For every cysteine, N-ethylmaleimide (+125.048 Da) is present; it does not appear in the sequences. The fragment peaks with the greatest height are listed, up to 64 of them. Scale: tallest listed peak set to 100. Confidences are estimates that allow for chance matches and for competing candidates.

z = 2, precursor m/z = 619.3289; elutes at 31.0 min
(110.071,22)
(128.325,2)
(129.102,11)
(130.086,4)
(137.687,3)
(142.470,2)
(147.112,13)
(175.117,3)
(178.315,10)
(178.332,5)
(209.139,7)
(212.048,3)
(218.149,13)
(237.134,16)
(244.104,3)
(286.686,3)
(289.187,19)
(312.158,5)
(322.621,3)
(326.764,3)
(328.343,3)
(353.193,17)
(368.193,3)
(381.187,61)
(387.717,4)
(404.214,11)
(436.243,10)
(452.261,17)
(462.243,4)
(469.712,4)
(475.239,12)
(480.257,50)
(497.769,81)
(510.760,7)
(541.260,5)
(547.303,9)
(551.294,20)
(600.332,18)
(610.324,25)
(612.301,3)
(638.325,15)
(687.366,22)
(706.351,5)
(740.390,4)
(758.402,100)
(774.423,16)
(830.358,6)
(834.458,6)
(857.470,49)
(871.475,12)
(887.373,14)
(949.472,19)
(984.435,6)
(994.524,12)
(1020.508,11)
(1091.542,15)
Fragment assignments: 147.112 -> y1, 218.149 -> y2, 289.187 -> y3, 404.214 -> y4, 600.332 -> y6, 687.366 -> y7, 758.402 -> y8, 857.470 -> y9, 994.524 -> y10, 497.769 -> y10^2, 547.303 -> y11^2, 381.187 -> b4, 480.257 -> b5, 551.294 -> b6, 638.325 -> b7, 368.193 -> b8^2, 949.472 -> b10, 475.239 -> b10^2, 1020.508 -> b11, 510.760 -> b11^2, 1091.542 -> b12, 129.102 -> y1-H2O, 130.086 -> y1-NH3, 740.390 -> y8-H2O, 462.243 -> b5-H2O, 353.193 -> a4, 452.261 -> a5, 610.324 -> precursor-H2O^2, 209.139 -> internal VH-CO, 237.134 -> internal VH, 110.071 -> immonium H
Likeliest peptide: SGVHVASPVDAAK
Estimated confidence: confident
Also possible: none
Chemical formula: C53H88N16O18
Monoisotopic mass: 1236.6463 Da
Share of listed intensity explained: 83%
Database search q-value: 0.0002

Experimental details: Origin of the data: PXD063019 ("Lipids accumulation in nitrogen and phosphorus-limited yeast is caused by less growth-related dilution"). Organisms in this study: Yarrowia lipolytica and Rhodotorula toruloides. Experimental condition: strain: IFO0880; material: cells; method: label-free data-dependent acquisition, Orbitrap Fusion Lumos. Peptides were produced with trypsin as the protease. Ion dissociation was performed by HCD.